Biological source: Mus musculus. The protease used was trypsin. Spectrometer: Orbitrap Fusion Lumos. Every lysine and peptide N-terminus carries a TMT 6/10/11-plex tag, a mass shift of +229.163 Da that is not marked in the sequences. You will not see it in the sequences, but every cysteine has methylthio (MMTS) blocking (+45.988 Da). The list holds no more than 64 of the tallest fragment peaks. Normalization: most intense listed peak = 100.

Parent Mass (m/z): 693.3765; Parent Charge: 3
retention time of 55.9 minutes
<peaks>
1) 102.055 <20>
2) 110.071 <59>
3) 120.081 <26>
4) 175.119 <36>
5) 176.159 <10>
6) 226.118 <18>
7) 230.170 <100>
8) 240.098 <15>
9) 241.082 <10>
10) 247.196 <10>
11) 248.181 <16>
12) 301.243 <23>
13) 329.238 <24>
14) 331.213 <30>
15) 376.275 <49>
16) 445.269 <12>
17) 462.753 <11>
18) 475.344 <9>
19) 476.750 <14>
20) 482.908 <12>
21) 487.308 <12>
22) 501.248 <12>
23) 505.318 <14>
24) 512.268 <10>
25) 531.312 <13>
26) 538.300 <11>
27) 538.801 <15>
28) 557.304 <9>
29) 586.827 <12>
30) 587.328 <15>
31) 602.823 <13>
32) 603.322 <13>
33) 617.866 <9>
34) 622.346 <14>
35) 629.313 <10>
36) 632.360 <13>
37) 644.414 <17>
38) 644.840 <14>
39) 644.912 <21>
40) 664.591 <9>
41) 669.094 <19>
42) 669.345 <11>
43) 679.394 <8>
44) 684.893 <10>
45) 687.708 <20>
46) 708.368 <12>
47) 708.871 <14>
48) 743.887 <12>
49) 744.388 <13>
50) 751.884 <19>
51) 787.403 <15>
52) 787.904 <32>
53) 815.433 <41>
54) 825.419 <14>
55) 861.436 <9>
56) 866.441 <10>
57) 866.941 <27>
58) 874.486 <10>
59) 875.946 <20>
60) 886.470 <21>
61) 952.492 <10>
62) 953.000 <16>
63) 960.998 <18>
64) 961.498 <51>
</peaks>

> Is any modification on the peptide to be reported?
Yes, the peptide carries oxidation on W2.

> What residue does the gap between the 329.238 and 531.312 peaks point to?
gap=202.074; residue=tryptophan (W) with oxidation; residue mass=202.074

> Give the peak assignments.
  175.119 y1
  331.213 y3++
  445.269 y5++
  538.300 y7++
  602.823 y8++
  329.238 b1
  531.312 b2
  632.360 b3
  874.486 b5
  866.441 y12-H2O++
  866.941 y12-NH3++
  301.243 a1
  687.708 precursor-NH3+++
  102.055 immonium E
  230.170 intact tag
  603.322 y8++ isotope

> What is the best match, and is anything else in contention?
  VW(+15.99)TIEEGELDKER 0.90

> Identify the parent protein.
Titin (Ttn, A2ASS6), residues 16926 to 16938.

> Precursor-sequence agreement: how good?
A theoretical m/z of 693.3772 puts the error at -1.0 ppm.